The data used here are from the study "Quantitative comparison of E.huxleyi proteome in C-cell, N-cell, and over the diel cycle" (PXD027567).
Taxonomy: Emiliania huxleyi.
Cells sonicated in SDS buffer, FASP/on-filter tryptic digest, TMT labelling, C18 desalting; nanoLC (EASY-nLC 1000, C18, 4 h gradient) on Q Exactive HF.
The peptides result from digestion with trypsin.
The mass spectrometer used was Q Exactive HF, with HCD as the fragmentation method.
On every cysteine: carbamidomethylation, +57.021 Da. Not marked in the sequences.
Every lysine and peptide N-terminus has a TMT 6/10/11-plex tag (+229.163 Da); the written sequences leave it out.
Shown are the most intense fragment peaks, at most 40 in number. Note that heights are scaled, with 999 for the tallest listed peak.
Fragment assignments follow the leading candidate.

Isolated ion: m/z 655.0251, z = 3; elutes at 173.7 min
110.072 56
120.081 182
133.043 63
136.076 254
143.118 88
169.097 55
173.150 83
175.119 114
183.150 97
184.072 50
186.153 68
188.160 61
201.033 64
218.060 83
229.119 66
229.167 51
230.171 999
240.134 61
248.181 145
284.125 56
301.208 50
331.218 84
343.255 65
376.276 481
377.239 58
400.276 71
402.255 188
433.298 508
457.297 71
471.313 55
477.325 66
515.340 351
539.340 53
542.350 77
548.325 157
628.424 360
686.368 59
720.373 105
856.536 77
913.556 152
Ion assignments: 133.043: imm. C(cam), 218.060: int. GC, 229.119: int. LD, 230.171: tag ion, 331.218: b1, 376.276: y1, 402.255: b2, 433.298: y2, 515.340: b3, 548.325: y3, 628.424: b4, 720.373: y5, 856.536: b6, 913.556: b7
Peptide candidates: {"TAILLDGIGCGDDGK": "99%"}
Modifications: only the fixed ones
Theoretical neutral mass: 1962.0498 Da
Bonds covered: 10 of 14
Protein: Fe/B12 periplasmic-binding domain-containing protein (EMIHUDRAFT_54552, R1EBU0)
Protein positions: 187-201
Organism: Emiliania huxleyi